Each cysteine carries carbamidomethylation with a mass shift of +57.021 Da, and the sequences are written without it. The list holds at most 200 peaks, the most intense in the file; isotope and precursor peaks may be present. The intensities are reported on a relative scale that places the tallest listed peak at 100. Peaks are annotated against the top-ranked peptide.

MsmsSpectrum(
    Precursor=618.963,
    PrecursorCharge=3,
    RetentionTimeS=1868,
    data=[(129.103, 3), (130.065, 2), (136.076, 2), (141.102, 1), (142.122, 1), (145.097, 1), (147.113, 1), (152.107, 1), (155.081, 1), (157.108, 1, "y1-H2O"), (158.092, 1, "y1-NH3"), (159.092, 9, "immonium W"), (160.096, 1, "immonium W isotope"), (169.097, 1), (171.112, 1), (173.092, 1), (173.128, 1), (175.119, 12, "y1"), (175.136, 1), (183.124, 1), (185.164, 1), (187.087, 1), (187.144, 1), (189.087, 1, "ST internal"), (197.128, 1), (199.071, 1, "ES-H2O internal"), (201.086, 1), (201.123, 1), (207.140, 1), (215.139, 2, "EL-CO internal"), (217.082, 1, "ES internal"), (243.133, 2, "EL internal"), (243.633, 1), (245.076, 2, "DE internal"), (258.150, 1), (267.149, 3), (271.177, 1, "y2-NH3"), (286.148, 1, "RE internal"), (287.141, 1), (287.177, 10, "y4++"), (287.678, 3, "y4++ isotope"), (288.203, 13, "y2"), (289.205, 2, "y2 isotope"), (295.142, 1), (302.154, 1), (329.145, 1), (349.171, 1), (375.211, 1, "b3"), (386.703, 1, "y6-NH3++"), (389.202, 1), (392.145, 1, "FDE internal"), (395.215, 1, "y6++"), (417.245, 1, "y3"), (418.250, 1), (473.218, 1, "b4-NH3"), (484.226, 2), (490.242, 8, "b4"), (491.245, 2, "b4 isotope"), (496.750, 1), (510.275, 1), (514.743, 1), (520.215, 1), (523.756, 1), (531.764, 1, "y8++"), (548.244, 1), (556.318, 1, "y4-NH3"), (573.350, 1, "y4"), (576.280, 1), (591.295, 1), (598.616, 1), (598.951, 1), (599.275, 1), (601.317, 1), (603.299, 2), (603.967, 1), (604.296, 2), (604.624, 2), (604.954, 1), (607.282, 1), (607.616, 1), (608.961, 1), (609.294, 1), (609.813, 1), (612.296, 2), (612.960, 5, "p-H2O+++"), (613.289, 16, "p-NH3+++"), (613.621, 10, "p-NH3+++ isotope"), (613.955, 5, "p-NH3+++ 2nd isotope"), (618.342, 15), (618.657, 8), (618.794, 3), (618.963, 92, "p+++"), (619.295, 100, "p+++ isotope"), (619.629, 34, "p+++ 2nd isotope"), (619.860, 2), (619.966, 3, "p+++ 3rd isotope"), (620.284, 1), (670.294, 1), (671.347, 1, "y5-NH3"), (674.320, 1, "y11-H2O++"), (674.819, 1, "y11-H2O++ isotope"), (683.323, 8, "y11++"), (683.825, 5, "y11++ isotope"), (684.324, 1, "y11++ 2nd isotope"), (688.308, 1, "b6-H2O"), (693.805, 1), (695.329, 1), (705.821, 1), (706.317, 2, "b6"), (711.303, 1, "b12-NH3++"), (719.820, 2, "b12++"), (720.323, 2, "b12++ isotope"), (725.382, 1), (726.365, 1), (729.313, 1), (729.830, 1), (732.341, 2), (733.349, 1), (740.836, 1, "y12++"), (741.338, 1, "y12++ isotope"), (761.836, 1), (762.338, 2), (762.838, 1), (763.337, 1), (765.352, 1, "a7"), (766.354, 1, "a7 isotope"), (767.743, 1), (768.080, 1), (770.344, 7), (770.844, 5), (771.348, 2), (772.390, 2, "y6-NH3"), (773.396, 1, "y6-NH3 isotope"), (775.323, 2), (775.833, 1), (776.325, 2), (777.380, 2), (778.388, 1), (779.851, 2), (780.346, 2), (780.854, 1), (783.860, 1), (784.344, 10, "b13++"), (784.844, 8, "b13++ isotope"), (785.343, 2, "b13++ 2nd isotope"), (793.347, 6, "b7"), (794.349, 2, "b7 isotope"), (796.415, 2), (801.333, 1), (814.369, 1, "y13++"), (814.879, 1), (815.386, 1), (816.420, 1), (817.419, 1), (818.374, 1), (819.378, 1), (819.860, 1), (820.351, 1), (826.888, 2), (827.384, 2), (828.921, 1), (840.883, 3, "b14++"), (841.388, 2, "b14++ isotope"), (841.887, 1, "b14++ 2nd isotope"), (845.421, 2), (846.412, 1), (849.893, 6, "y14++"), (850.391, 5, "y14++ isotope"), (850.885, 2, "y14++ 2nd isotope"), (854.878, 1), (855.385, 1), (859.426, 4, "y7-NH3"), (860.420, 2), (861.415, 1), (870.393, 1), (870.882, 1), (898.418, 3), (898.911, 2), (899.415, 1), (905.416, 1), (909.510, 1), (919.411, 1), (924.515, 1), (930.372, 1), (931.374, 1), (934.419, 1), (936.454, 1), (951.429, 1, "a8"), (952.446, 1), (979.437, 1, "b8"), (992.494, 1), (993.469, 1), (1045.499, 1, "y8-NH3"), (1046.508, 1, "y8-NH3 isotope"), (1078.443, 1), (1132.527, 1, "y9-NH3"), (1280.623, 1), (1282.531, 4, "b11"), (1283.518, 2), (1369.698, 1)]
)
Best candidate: RAFDESSWSTDRELR
ID confidence: 99%
Mods: none | Explained intensity: 74% | Cleavages seen: 12 of 14 | Organism: Frankia alni | Measured neutral mass: 1853.867 Da | Order taken from the database: E5-S6, T10-D11

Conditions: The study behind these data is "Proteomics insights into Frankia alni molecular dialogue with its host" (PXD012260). The sample analysed here came from Frankia alni ACN14a. The sample: strain: ACN14a. Proteolysis: trypsin. Acquisition was done on Q Exactive.